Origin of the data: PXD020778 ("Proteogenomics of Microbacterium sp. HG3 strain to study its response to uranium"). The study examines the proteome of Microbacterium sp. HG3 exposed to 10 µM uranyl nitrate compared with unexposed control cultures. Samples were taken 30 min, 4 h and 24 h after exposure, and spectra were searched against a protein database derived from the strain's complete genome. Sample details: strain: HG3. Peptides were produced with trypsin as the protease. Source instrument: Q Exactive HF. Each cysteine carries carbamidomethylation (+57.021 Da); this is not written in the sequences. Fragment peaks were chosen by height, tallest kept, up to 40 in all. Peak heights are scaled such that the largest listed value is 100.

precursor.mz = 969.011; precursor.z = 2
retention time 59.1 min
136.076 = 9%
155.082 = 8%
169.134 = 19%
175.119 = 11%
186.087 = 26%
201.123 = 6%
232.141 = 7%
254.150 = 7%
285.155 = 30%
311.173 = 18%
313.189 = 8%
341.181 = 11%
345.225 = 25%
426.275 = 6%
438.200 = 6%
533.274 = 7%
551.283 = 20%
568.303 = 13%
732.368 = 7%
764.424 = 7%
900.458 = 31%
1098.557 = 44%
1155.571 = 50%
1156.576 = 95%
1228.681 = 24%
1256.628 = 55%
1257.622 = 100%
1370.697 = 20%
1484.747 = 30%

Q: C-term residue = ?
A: It is arginine (R).

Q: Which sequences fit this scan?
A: ISGPVNLTGPTPASANDIGR
Confidence: near certain

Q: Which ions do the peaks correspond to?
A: 175.12 -> y1 | 201.12 -> b2 | 232.14 -> y2 | 254.15 -> GPV internal | 311.17 -> PVN internal | 341.18 -> SGPV internal | 345.23 -> y3 | 551.28 -> b6-NH3 | 568.30 -> b6 | 732.37 -> y7 | 764.42 -> b8-H2O | 900.46 -> y9 | 1098.56 -> y11 | 1155.57 -> y12 | 1256.63 -> y13

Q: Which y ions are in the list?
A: y1, y2, y3, y7, y9, y11, y12 and y13.

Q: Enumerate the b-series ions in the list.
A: b2 and b6.

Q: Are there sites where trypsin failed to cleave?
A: The peptide contains none.